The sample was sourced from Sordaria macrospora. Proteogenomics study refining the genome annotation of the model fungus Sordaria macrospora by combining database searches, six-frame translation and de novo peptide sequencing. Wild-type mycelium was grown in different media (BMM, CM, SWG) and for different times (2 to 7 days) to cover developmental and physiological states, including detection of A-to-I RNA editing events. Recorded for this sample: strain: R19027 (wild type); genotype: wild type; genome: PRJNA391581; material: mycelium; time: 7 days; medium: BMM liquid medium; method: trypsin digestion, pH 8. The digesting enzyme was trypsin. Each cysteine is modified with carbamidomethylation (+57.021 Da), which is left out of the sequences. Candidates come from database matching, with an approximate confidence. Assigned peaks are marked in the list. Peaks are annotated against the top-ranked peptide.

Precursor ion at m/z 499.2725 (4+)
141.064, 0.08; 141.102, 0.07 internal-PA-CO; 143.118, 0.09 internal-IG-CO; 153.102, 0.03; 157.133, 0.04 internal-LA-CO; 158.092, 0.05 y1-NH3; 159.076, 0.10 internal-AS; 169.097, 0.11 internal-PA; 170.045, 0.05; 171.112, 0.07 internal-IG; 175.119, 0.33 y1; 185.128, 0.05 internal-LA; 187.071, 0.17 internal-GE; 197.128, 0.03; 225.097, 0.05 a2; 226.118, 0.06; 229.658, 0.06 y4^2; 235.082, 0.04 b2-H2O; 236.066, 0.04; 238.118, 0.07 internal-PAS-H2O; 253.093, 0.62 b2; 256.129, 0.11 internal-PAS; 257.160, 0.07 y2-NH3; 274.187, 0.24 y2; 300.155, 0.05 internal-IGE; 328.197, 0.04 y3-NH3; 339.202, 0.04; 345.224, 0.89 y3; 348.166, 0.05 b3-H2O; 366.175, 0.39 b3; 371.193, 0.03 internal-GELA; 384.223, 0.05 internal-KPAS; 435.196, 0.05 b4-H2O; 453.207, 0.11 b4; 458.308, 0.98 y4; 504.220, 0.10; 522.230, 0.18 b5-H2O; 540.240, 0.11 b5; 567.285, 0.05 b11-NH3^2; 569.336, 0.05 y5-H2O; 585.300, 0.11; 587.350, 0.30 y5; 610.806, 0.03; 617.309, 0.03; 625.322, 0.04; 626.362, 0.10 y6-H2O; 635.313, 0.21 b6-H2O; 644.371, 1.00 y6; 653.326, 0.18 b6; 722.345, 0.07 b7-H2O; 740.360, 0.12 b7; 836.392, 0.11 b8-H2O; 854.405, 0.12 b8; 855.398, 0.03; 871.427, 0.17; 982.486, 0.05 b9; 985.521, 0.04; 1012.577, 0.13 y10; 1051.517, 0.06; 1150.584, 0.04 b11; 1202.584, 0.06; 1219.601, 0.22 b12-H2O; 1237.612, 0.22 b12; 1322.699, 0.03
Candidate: DHLSSLSNKPASIGELAVR
Chance of being right: 99%
Molecular formula: C85H144N26O29
Calculated mass: 1993.0593 Da
Matched intensity: 89%
Cleavages seen: 16 of 18
Protein match: HpcH/HpaI aldolase/citrate lyase domain-containing protein (SMACR_04284, A0A8S9A2R5)
Protein positions: 55-73
Neutral mass: 1993.061 Da